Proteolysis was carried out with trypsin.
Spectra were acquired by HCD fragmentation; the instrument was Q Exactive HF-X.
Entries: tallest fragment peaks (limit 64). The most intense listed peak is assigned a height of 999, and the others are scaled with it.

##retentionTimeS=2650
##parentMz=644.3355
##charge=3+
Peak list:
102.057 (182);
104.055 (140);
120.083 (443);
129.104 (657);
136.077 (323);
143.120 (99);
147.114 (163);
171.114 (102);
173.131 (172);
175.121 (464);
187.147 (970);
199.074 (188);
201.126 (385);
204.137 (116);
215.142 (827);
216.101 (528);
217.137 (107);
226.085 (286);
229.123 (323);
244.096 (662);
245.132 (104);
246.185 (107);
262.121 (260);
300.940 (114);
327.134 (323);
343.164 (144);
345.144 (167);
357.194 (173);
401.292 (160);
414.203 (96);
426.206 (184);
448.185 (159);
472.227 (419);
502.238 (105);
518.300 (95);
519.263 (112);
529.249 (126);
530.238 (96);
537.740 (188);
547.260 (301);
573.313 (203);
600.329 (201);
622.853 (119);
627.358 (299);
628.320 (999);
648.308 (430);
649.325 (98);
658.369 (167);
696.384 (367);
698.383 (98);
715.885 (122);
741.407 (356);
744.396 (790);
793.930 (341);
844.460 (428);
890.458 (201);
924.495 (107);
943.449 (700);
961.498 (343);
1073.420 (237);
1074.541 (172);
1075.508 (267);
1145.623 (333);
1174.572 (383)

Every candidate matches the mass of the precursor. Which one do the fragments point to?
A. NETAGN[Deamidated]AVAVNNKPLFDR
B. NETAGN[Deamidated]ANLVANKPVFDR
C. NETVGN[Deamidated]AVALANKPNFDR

C. Matched b and y ion counts: 4 for A, 4 for B and 13 for C.

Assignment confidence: 0.99
Labelled peaks: 102.06 = E immonium, 120.08 = F immonium, 175.12 = y1, 216.10 = a2, 226.09 = b2-H2O, 244.10 = b2, 327.13 = b3-H2O, 343.16 = internal VGN[Deamidated]A, 345.14 = b3, 426.21 = b4-H2O, 573.31 = y10++, 622.85 = y11++, 648.31 = y5, 658.37 = y12++, 715.89 = y13++, 744.40 = y14++, 793.93 = y15++, 844.46 = y16++, 890.46 = y7, 961.50 = y8, 1145.62 = y10